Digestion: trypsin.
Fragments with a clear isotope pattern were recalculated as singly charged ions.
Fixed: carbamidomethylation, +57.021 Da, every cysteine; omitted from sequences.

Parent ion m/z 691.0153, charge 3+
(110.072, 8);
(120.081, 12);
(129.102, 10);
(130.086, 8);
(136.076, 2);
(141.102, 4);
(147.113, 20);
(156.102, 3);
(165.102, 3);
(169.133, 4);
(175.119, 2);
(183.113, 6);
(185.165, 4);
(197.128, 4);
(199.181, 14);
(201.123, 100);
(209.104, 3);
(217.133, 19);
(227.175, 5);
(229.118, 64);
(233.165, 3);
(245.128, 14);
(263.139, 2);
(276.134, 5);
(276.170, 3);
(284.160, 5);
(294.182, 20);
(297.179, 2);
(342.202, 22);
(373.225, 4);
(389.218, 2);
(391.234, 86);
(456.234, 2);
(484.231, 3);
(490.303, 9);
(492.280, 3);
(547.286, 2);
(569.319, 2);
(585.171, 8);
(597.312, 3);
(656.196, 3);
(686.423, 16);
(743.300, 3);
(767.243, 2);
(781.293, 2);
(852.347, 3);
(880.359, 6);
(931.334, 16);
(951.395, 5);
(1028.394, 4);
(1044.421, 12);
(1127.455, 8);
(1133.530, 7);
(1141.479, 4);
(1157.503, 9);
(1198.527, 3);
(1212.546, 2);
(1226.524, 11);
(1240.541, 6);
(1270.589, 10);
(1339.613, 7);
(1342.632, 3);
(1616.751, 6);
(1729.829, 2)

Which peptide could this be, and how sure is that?
DLLIFQAHGDCDPVVPFK (0.99)

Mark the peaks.
y1 147.113; y2 294.182; y3 391.234; y4 490.303; y6 686.423; y10 1133.530; y14 1616.751; y15 1729.829; b2 229.118; b3 342.202; b11 1270.589; y1-H2O 129.102; y1-NH3 130.086; y2-H2O 276.170; y3-H2O 373.225; a2 201.123; int(PV-CO) 169.133; int(PV) 197.128; int(LL-CO) 199.181; int(AH) 209.104; int(PF-CO) 217.133; int(LL) 227.175; int(PF) 245.128; int(FQ) 276.134; int(IFQ) 389.218; int(FQAH) 484.231; immonium H 110.072; immonium F 120.081

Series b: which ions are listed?
b2, b3 and b11.